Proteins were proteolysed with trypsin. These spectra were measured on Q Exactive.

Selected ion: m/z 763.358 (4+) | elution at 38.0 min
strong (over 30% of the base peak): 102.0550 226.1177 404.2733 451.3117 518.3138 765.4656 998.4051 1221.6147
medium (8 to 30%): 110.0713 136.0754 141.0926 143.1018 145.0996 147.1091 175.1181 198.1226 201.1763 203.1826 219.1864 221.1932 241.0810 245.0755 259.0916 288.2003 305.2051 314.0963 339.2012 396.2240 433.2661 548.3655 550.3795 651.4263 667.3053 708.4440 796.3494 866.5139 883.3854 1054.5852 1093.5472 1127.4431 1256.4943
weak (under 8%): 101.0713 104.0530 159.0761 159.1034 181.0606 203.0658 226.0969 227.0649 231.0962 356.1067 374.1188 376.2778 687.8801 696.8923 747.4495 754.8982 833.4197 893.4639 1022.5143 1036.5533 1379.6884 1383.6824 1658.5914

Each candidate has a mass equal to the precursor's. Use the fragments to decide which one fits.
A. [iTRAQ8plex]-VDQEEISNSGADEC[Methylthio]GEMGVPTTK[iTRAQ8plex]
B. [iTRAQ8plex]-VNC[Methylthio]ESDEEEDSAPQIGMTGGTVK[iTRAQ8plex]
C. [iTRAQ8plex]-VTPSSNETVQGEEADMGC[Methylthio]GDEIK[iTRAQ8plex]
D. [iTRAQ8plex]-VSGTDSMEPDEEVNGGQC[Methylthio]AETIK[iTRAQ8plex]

B, sequence [iTRAQ8plex]-VNC[Methylthio]ESDEEEDSAPQIGMTGGTVK[iTRAQ8plex]. b and y ions matched to peaks: 2 for A, 15 for B, 2 for C and 3 for D.

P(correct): 0.99
Peak assignments:
102.0550  immonium E
104.0530  immonium M
376.2778  a1
404.2733  b1
451.3117  y1
518.3138  b2
550.3795  y2
651.4263  y3
667.3053  b3
687.8801  y11-H2O^2
696.8923  y11^2
708.4440  y4
747.4495  y5-H2O
765.4656  y5
796.3494  b4
833.4197  y14^2
866.5139  y6
883.3854  b5
998.4051  b6
1036.5533  y8-H2O
1054.5852  y8
1127.4431  b7
1256.4943  b8
1658.5914  b12